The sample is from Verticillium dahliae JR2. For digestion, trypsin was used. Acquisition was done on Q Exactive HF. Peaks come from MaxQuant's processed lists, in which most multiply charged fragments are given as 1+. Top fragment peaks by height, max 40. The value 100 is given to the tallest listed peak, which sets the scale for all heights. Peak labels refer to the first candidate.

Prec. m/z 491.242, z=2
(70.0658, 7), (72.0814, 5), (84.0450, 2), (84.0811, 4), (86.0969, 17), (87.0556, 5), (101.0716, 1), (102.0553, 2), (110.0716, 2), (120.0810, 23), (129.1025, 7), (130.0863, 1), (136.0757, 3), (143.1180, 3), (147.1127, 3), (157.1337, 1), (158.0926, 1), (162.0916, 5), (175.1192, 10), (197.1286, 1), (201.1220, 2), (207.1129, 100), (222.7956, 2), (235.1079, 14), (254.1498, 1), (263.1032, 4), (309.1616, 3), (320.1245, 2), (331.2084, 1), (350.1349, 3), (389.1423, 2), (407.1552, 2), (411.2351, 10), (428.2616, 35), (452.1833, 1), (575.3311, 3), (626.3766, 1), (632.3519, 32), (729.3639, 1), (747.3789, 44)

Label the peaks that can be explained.
70.0658: imm P, 72.0814: imm V, 120.0810: imm F, 158.0926: y1-NH3, 175.1192: y1, 207.1129: a2, 235.1079: b2, 254.1498: internal PGV, 263.1032: internal FD, 320.1245: internal FDG, 331.2084: y3, 350.1349: b3, 389.1423: b4-H2O, 407.1552: b4, 411.2351: y4-NH3, 428.2616: y4, 575.3311: y5, 632.3519: y6, 729.3639: y7-H2O, 747.3789: y7

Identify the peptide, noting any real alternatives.
SFDGFPGVR
Probability: 99%